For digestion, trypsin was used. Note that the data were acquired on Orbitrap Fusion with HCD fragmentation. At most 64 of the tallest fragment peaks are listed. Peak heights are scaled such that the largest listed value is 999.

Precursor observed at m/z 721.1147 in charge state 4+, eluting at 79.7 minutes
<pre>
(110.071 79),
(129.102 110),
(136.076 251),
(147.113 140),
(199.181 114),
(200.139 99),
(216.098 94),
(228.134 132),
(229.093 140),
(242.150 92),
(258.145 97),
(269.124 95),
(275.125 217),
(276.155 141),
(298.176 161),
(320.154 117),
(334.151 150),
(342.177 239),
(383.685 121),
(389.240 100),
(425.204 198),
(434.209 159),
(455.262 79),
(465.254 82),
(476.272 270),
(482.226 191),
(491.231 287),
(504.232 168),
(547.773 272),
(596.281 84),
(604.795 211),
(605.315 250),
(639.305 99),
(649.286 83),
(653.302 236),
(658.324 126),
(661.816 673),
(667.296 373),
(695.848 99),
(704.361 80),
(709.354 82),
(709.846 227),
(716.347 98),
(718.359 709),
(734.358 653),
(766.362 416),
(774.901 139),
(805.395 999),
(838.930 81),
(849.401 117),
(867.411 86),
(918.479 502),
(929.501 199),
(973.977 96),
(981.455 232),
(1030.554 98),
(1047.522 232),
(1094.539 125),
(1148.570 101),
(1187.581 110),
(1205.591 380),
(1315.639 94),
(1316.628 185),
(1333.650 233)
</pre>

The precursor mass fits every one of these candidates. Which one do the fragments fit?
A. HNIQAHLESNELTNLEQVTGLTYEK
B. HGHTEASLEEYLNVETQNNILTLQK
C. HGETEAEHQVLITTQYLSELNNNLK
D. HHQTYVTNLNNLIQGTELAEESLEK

Candidate D.

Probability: 99%
Labelled peaks:
147.113  y1
276.155  y2
389.240  y3
476.272  y4
605.315  y5
734.358  y6
805.395  y7
918.479  y8
1047.522  y9
1148.570  y10
1205.591  y11
1333.650  y12
275.125  b2
504.232  b4
667.296  b5
334.151  b5 2+
766.362  b6
383.685  b6 2+
867.411  b7
434.209  b7 2+
981.455  b8
491.231  b8 2+
1094.539  b9
547.773  b9 2+
604.795  b10 2+
661.816  b11 2+
718.359  b12 2+
774.901  b13 2+
838.930  b14 2+
129.102  y1-H2O
258.145  y2-H2O
716.347  y6-H2O
1187.581  y11-H2O
1315.639  y12-H2O
1316.628  y12-NH3
658.324  y12-H2O 2+
649.286  b5-H2O
849.401  b7-H2O
425.204  b7-H2O 2+
482.226  b8-H2O 2+
596.281  b10-NH3 2+
653.302  b11-NH3 2+
709.354  b12-H2O 2+
709.846  b12-NH3 2+
973.977  b17-NH3 2+
639.305  a5
200.139  int NL-CO
216.098  int TN
228.134  int NL
229.093  int NN
242.150  int IQ
342.177  int NLN
455.262  int LNNL
110.071  immonium H
136.076  immonium Y